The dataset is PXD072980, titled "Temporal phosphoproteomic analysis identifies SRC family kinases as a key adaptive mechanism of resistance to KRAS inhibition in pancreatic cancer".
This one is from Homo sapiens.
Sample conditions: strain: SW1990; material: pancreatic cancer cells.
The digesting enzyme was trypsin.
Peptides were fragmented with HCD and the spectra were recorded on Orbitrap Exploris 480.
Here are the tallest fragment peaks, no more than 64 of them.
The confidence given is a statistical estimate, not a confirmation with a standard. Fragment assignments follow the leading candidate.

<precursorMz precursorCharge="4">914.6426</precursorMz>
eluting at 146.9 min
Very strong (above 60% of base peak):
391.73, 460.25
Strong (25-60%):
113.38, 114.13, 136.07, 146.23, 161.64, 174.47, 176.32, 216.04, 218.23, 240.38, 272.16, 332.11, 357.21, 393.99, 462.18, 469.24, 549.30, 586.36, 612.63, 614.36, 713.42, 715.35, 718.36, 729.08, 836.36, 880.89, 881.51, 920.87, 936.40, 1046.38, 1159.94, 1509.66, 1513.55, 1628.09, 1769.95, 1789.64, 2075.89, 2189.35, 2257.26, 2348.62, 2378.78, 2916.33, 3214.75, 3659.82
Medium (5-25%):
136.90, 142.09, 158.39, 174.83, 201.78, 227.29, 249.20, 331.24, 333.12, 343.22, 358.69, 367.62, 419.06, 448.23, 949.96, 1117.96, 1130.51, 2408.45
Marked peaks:
m/z 460.25: y4
m/z 272.16: b2(2+)
m/z 614.36: b3
m/z 713.42: b4
m/z 357.21: b4(2+)
m/z 920.87: b13(2+)
m/z 1509.66: y13-CH4SO
m/z 391.73: b5-H3PO4(2+)
m/z 881.51: b6-H3PO4
m/z 549.30: b8-H3PO4(2+)
m/z 836.36: b12-H3PO4(2+)
m/z 936.40: b14-H3PO4(2+)
m/z 586.36: a3
m/z 332.11: int TDD
m/z 136.07: Y immonium
m/z 216.04: Y(ph) immonium
Call: [+304.2071]-THAVS[+79.9663]VSETDDY[+79.9663]AEIIDEEDTYTM[+15.9949]PSTR
Confidence in the match: 60%
Could also be: [+304.2071]-THAVS[+79.9663]VSET[+79.9663]DDYAEIIDEEDTYTM[+15.9949]PSTR 20%
Same sequence; the site is what is uncertain.